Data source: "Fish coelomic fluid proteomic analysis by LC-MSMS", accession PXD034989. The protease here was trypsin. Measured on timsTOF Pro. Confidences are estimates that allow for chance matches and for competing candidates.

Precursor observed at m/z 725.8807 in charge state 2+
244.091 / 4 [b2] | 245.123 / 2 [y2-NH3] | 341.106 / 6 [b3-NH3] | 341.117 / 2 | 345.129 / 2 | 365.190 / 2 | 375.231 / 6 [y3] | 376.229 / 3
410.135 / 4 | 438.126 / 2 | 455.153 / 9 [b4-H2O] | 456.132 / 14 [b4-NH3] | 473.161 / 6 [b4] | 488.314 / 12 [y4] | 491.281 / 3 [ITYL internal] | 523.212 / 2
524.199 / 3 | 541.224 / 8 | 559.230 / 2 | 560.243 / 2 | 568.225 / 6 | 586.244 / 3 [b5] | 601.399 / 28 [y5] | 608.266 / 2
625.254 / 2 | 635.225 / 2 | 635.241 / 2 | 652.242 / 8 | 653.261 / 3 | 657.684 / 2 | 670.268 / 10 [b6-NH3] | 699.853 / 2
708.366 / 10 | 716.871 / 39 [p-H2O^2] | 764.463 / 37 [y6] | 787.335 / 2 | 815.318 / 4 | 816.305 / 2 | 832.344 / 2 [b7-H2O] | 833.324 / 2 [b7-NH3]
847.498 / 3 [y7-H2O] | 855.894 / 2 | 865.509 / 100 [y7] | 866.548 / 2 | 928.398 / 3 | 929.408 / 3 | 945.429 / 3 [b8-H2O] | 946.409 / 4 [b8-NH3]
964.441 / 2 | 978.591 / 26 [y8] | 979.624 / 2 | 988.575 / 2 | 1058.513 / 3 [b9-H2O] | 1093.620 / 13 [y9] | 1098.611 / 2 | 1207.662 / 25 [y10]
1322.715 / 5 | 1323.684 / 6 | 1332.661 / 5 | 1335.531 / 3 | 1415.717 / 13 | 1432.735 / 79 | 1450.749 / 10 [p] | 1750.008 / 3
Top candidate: QDNDITYLILSR, probability 0.99
Modifications: none
Matched intensity: 64%
Bonds covered: 8 of 11
Source protein: Complement C3-like (LOC116042833, A0A8C9WYS2)
Measured neutral mass: 1449.747 Da